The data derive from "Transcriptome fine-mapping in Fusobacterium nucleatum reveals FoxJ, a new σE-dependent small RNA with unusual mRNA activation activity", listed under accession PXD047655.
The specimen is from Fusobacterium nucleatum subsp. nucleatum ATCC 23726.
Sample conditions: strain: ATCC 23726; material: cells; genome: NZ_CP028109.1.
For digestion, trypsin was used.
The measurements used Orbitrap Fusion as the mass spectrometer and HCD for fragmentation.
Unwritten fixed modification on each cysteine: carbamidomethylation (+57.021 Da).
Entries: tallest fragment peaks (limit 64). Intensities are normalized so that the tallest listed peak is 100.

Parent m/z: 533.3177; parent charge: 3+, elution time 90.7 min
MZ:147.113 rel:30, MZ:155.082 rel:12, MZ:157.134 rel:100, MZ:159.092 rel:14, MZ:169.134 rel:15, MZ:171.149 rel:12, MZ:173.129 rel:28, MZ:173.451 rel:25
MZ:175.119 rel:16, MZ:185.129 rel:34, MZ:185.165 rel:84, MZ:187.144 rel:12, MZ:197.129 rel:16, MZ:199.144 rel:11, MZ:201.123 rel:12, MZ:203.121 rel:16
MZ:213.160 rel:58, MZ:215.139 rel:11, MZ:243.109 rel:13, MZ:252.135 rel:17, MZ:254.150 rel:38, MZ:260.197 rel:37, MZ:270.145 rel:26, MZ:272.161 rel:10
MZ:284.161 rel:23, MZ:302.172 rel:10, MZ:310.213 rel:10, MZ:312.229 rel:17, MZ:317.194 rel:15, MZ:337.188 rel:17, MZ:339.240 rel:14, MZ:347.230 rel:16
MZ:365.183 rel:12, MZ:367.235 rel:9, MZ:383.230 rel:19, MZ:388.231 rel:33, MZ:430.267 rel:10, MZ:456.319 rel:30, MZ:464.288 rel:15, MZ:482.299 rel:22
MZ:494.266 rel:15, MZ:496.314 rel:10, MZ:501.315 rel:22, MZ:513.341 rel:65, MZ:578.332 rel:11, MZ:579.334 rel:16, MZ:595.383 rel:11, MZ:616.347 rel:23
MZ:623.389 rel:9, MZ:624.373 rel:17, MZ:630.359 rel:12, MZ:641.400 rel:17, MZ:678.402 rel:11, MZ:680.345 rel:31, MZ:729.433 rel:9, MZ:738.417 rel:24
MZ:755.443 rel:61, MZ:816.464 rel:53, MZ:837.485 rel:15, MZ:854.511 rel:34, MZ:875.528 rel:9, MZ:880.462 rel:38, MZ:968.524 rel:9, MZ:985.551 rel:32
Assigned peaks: y_1 (147.113) | y_2 (260.197) | y_4 (456.319) | y_5 (513.341) | y_6 (641.400) | y_7 (755.443) | y_8 (854.511) | y_9 (985.551) | b_2 (213.160) | b_3 (312.229) | y_5-NH3 (496.314) | y_6-NH3 (624.373) | y_7-NH3 (738.417) | y_8-NH3 (837.485) | y_9-NH3 (968.524) | b_5-H2O (482.299) | b_6-H2O (595.383) | a_2 (185.165) | internal-GPV (254.150) | internal-STI-H2O (284.161) | internal-STI (302.172) | internal-PVL (310.213) | internal-GPVL (367.235)
Putative peptide: LVVSTIMVNQGPVLK, confident
Mods: none
Calculated mass: 1596.9273 Da
Explained intensity: 45%
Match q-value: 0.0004
Taxon: Fusobacterium nucleatum
Neutral mass: 1596.931 Da
Residues whose order the peaks leave open: L1-V2, S4-I6, P12-V13